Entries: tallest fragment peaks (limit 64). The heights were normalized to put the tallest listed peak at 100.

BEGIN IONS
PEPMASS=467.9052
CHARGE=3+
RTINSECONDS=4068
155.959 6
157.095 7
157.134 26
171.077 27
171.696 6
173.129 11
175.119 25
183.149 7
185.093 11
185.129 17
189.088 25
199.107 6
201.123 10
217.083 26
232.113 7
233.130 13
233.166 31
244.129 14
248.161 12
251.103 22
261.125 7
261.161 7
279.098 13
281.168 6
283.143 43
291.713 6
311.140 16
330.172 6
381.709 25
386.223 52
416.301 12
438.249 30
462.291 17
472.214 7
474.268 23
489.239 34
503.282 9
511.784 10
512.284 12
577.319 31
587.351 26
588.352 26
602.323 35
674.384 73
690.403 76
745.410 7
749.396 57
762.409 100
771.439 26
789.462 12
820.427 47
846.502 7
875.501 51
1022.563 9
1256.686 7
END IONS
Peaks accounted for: 175.119 y1, 189.088 a2, 217.083 b2, 381.709 y7++, 416.301 y3, 438.249 y8++, 511.784 y9++, 512.284 y9++ isotope, 588.352 y5, 762.409 y7, 875.501 y8, 1022.563 y9
Best candidate: TDYFLSSGDKIR [confident, 99%]
Mods: none
Chemical formula: C62H96N16O21
Monoisotopic mass: 1400.6936 Da
Mass error: +0.1 ppm
Intensity explained: 28%
Bonds covered: 7 of 11
From protein: Phytanoyl-CoA dioxygenase domain-containing protein 1 (Phyhd1, Q9DB26)
Species: Mus musculus
Neutral mass: 1400.694 Da
Residues whose order the peaks leave open: T1-D2, G8-D9, K10-I11

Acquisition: Species: Mus musculus. Proteolytic enzyme: trypsin. Mass spectrometer: Orbitrap Exploris 480. Fragmentation method: HCD.